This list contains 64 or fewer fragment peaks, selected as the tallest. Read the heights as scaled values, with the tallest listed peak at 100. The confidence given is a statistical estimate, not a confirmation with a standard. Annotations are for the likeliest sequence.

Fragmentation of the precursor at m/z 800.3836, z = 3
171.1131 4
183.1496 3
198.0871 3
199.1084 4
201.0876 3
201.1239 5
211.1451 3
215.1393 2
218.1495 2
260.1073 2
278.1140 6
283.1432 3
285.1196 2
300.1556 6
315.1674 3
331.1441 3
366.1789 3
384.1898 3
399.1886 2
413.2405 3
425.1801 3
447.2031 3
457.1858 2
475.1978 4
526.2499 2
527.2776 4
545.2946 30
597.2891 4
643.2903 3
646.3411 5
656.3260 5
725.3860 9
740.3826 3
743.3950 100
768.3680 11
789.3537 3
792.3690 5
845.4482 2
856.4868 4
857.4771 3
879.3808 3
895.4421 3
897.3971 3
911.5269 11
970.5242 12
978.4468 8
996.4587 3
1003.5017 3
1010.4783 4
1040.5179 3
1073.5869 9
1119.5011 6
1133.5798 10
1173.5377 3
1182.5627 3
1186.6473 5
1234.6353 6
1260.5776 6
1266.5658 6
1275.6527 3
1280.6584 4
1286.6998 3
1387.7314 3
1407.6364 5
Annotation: 171.1131 internal-PT-CO | 183.1496 internal-IP-CO | 198.0871 b3-H2O | 199.1084 internal-PT | 201.0876 internal-EA | 201.1239 y2-NH3 | 211.1451 internal-IP | 218.1495 y2 | 260.1073 internal-C(cam)V | 278.1140 internal-YN | 300.1556 internal-TPT | 315.1674 internal-SVQ | 331.1441 internal-AC(cam)V | 399.1886 internal-PTEA | 425.1801 internal-FYN | 447.2031 a5 | 457.1858 b5-H2O | 475.1978 b5 | 526.2499 internal-PTPTE | 527.2776 y5-H2O | 545.2946 y5 | 597.2891 internal-PTPTEA | 643.2903 b7-H2O | 646.3411 y6 | 725.3860 y7-H2O | 740.3826 y13(2+) | 743.3950 y7 | 789.3537 b8 | 856.4868 y8 | 970.5242 y9 | 1003.5017 y18-H2O(2+) | 1119.5011 b11 | 1133.5798 y10 | 1266.5658 b12 | 1280.6584 y11
Assignment: GSAC(cam)VSVQMAQFYNIPTPTEAK 99%
Mods: carbamidomethylation on C4
Chemical formula: C104H163N27O34S2
Precursor mass error: -0.3 ppm
Backbone bonds with an ion: 11 of 21
Precursor neutral mass: 2398.129 Da
Residues whose order the peaks leave open: G1-V5, S6-Q8, A10-Q11, P18-E20, A21-K22

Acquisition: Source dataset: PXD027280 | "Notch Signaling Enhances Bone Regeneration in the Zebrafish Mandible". The origin of the sample is Danio rerio. Recorded for this sample: material: regenerating mandible tissue. Proteins were proteolysed with trypsin. Note that the instrument was Q Exactive HF. The peak lists were processed by MaxQuant, which moves fragments of known charge to their 1+ m/z.